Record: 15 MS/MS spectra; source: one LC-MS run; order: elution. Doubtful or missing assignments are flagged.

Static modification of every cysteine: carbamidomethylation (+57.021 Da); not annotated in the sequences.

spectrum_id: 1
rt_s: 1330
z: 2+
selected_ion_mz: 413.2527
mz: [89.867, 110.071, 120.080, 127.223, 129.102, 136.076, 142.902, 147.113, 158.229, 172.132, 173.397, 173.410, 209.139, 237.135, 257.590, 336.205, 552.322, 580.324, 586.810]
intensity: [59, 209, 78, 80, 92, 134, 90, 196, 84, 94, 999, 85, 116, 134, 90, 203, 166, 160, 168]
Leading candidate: HVVPFVK - 60%
Peak annotations:
  110.071 Imm-H
  120.080 Imm-F
  129.102 y1-H2O
  147.113 y1
  209.139 a2
  237.135 b2
  336.205 b3
  580.324 b5

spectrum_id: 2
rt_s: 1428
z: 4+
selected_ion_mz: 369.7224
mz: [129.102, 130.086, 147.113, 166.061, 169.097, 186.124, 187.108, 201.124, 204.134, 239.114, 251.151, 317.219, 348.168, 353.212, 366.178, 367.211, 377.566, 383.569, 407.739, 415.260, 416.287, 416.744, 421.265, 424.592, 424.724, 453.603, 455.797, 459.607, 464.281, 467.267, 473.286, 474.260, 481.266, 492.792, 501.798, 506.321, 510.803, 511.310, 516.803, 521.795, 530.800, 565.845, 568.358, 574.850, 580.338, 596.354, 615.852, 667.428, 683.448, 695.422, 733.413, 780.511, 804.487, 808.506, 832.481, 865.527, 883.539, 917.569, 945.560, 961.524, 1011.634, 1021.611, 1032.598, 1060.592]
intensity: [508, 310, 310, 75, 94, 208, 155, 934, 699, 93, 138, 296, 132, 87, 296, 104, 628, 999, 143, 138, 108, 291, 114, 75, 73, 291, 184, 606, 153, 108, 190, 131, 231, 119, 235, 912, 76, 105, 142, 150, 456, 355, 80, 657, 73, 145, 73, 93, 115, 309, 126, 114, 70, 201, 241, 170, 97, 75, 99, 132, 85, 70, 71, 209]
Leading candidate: VDIHTARPGIVIGK - 99%
Peak annotations:
  129.102 y1-H2O
  130.086 y1-NH3
  147.113 y1
  186.124 y2-H2O
  187.108 a2
  204.134 y2
  239.114 int. HT
  251.151 int. IH
  317.219 y3
  366.178 int. DIH
  383.569 y11 3+
  416.287 y4
  421.265 y12 3+
  455.797 y9 2+
  459.607 y13 3+
  474.260 b9 2+
  506.321 y10 2+
  521.795 b10-H2O 2+
  530.800 b10 2+
  565.845 y11-H2O 2+
  574.850 y11 2+
  580.338 b11 2+
  683.448 y7
  1011.634 y10
  1032.598 a10
  1060.592 b10

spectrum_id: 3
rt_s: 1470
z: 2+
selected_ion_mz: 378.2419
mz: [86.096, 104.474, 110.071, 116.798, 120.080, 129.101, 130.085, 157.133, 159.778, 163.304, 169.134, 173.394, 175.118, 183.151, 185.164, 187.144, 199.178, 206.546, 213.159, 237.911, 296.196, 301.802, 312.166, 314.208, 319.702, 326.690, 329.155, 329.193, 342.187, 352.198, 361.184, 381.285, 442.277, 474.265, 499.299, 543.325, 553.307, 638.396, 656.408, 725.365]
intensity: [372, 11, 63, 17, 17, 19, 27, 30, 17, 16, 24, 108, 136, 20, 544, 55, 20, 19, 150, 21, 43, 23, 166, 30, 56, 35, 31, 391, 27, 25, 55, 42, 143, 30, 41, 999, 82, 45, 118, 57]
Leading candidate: no reliable match

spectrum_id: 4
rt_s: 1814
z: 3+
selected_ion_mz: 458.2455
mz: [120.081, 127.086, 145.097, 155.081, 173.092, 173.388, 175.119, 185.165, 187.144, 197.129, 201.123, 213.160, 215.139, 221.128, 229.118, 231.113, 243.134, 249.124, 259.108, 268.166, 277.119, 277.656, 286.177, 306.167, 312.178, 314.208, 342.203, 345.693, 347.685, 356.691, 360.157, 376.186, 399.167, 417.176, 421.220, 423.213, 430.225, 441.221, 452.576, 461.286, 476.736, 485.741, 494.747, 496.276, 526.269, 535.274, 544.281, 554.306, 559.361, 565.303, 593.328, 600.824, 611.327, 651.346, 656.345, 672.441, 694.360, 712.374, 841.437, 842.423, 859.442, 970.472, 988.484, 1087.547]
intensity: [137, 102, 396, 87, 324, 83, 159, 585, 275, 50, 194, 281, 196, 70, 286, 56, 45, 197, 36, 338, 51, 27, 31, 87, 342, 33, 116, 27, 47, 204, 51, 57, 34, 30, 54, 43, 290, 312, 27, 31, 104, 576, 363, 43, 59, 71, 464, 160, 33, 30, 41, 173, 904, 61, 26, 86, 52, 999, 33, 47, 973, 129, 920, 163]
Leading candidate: ATLVEFTGLEHR - 99%
Peak annotations:
  120.081 Imm-F
  145.097 a2
  155.081 b2-H2O
  173.092 b2
  175.119 y1
  185.165 int. LV-CO
  187.144 int. TL-CO
  197.129 int. TL-H2O
  201.123 int. VE-CO
  213.160 int. LV
  215.139 int. TL
  221.128 int. FT-CO
  229.118 int. VE
  231.113 int. FT-H2O
  243.134 int. LE
  249.124 int. FT
  259.108 int. EF-H2O
  268.166 b3-H2O
  277.119 int. EF
  277.656 y4 2+
  286.177 b3
  306.167 y5 2+
  312.178 y2
  314.208 int. TLV
  342.203 int. LVE
  347.685 y6-H2O 2+
  356.691 y6 2+
  376.186 int. VEF
  421.220 y7-H2O 2+
  423.213 y3-H2O
  430.225 y7 2+
  441.221 y3
  485.741 y8-H2O 2+
  494.747 y8 2+
  496.276 b5-H2O
  535.274 y9-H2O 2+
  544.281 y9 2+
  554.306 y4
  600.824 y10 2+
  611.327 y5
  651.346 y11 2+
  694.360 y6-H2O
  712.374 y6
  841.437 y7-H2O
  842.423 y7-NH3
  859.442 y7
  970.472 y8-H2O
  988.484 y8
  1087.547 y9

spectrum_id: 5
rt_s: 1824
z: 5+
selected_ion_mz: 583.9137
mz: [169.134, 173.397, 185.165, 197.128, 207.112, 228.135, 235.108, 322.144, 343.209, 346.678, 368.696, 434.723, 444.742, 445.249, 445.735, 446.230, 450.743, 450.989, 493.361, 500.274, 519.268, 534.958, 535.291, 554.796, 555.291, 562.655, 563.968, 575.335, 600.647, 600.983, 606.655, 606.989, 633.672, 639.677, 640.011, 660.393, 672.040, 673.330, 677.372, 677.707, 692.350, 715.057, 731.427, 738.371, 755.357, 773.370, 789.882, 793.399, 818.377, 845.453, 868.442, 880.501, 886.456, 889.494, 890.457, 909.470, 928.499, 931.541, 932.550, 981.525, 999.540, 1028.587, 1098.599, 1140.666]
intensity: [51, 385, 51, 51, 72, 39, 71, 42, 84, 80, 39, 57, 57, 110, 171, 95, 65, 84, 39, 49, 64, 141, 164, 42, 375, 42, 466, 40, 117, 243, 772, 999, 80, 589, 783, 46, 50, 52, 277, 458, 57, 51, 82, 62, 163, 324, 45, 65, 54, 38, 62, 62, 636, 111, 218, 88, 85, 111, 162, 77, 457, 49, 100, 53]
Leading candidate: KLADDETLLVQSGRPVGVFPTHPDAPR - 99%
Peak annotations:
  169.134 int. PV-CO
  197.128 int. PV
  228.135 int. VQ
  343.209 y3
  346.678 y6 2+
  434.723 b8-H2O 2+
  445.249 int. VFPT
  500.274 b9 2+
  519.268 y9 2+
  534.958 y15 3+
  535.291 y15 3+ isotope
  555.291 y5
  563.968 y16 3+
  606.655 y17 3+
  606.989 y17 3+ isotope
  639.677 y18 3+
  640.011 y18 3+ isotope
  677.372 y19 3+
  677.707 y19 3+ isotope
  692.350 y6
  755.357 b7-H2O
  773.370 b7
  793.399 y7
  845.453 y16 2+
  868.442 y24 3+
  886.456 b8
  890.457 y8
  909.470 y17 2+
  981.525 b9-H2O
  999.540 b9
  1098.599 b10

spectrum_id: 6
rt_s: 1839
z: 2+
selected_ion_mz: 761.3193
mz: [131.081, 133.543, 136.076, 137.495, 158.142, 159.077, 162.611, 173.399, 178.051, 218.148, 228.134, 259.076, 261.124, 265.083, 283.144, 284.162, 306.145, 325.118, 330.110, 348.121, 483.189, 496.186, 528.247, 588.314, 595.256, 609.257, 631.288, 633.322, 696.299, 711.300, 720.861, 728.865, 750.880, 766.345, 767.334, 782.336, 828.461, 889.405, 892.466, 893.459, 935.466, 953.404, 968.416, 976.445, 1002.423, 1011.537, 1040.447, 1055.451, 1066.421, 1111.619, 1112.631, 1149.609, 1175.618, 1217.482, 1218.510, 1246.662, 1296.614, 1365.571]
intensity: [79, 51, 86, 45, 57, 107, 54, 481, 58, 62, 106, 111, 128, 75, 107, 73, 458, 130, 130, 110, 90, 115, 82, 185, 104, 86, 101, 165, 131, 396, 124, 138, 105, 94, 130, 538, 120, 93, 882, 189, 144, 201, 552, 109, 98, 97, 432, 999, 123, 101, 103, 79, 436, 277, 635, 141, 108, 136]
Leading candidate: none found

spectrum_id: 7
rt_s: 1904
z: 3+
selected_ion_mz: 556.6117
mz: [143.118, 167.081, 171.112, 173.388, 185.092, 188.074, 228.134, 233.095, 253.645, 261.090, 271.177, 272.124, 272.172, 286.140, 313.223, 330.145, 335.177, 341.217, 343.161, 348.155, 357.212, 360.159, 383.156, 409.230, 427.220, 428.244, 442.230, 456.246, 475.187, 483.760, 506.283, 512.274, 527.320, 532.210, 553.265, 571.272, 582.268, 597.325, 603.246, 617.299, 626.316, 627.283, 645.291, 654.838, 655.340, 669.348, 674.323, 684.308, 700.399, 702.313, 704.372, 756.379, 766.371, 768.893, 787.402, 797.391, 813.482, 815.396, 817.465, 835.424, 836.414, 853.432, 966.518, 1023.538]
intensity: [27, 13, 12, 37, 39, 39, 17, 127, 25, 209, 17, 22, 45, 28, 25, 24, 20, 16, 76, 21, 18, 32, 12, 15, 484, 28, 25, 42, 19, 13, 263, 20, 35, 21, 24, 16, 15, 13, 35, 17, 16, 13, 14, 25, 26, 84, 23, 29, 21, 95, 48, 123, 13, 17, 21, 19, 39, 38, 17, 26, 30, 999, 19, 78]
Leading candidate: MEVDGLGIPSYPHPR - 99%
Peak annotations:
  143.118 int. GL-CO
  167.081 int. PS-H2O
  171.112 int. GL
  185.092 int. PS
  228.134 int. GLG
  233.095 a2
  253.645 y4 2+
  261.090 b2
  272.124 int. VDG
  272.172 y2
  286.140 int. DGL
  330.145 int. PSY-H2O
  335.177 y5 2+
  341.217 int. GLGI
  343.161 int. DGLG
  348.155 int. PSY
  360.159 b3
  409.230 y3
  427.220 y7 2+
  475.187 b4
  483.760 y8 2+
  506.283 y4
  512.274 y9 2+
  532.210 b5
  582.268 int. PSYPH
  597.325 y11 2+
  617.299 a6
  627.283 b6-H2O
  645.291 b6
  654.838 y12 2+
  655.340 y12 2+ isotope
  669.348 y5
  674.323 a7
  684.308 b7-H2O
  702.313 b7
  704.372 y13 2+
  756.379 y6
  768.893 y14 2+
  787.402 a8
  797.391 b8-H2O
  815.396 b8
  835.424 y7-H2O
  853.432 y7
  966.518 y8
  1023.538 y9

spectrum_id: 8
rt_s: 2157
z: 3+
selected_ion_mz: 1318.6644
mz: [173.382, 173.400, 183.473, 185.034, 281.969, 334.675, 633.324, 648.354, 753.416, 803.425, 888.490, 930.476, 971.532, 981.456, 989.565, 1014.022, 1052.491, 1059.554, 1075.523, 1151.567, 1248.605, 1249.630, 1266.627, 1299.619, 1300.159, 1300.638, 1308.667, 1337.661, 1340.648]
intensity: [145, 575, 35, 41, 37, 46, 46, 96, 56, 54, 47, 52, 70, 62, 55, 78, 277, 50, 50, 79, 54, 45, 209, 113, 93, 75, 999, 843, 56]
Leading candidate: not identified

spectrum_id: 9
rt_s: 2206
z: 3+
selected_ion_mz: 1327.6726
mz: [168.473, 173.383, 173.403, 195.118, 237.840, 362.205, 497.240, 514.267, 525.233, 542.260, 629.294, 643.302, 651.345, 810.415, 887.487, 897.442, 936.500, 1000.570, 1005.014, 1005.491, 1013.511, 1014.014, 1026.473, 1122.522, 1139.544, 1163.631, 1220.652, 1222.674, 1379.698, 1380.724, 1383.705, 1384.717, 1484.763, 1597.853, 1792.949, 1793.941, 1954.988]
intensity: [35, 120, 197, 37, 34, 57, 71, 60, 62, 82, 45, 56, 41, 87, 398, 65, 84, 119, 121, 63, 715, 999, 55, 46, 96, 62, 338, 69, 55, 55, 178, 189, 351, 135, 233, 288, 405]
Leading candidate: unidentified

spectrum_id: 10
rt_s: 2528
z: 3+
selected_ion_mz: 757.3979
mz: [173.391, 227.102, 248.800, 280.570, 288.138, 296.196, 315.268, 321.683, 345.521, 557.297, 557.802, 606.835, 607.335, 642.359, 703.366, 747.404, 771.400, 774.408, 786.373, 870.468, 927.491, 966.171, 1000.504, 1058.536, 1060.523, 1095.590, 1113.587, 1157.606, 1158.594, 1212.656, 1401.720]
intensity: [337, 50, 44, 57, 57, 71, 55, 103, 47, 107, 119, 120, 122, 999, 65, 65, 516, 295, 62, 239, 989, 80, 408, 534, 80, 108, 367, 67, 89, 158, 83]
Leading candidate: VTILEM(+15.99)APEIVMGVEPEIQR - 90%
Peak annotations:
  227.102 int. PE
  288.138 int. VMG
  296.196 b3-H2O
  321.683 y5 2+
  642.359 y5
  703.366 b6
  771.400 y6
  774.408 b7
  870.468 y7
  927.491 y8
  1000.504 b9
  1058.536 y9
  1113.587 b10
  1157.606 y10
  1212.656 b11

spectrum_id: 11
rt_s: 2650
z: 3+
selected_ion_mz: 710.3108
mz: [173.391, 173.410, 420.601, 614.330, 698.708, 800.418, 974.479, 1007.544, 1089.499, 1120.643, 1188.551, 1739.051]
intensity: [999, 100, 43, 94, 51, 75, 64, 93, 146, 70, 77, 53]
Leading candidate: ETDTMDTFVDSSWYYLR - 90%
Peak annotations:
  614.330 y4
  800.418 y5
  974.479 y7
  1089.499 y8
  1188.551 y9

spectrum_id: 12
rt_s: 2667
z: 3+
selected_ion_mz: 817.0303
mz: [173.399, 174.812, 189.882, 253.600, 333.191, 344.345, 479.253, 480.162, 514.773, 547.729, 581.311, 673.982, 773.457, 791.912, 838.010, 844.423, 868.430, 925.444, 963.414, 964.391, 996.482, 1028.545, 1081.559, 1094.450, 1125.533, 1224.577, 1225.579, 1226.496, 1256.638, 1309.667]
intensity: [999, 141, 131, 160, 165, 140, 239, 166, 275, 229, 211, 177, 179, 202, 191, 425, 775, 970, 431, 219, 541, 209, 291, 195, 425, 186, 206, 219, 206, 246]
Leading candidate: MTSDGSDVAVMMVEAGGTEFTWK - 90%
Peak annotations:
  333.191 y2
  581.311 y4
  868.430 y7
  925.444 y8
  963.414 b10
  996.482 y9
  1094.450 b11
  1125.533 y10
  1224.577 y11
  1225.579 y11 isotope

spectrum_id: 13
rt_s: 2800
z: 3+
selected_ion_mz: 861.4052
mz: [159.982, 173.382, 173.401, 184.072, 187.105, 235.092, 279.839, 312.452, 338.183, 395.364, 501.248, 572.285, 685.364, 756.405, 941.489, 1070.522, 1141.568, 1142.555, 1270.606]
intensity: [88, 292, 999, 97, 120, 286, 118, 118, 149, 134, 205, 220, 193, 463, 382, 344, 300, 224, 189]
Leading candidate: none found

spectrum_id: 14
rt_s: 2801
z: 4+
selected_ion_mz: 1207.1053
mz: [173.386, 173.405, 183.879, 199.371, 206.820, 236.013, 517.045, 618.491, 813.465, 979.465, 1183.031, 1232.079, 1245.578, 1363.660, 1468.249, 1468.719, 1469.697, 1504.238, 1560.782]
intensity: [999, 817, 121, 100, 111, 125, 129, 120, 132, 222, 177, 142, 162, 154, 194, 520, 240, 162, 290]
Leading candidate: no confident match

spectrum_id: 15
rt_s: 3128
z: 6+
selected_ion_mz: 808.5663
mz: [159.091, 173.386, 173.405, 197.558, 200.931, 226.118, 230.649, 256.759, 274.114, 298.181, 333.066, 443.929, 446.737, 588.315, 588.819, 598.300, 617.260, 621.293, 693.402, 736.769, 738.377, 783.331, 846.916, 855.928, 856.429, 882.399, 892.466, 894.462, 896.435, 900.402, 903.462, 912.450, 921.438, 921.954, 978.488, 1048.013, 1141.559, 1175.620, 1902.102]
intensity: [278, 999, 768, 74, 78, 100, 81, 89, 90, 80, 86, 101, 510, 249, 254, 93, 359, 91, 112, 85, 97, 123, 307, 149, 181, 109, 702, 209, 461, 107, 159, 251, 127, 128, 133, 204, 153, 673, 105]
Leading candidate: none found

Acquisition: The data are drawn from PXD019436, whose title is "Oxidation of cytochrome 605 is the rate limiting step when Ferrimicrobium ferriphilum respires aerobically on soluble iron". Organism: Ferrimicrobium acidiphilum DSM 19497. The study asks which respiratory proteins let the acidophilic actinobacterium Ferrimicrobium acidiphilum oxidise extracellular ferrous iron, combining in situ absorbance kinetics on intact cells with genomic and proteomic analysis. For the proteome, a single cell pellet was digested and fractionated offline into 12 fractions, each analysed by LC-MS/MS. Sample details: run type: fraction series; strain: DSM 19497; material: cells; fraction: basic reverse phase fraction 10. Proteolytic enzyme: trypsin. Measured on Orbitrap Fusion (HCD).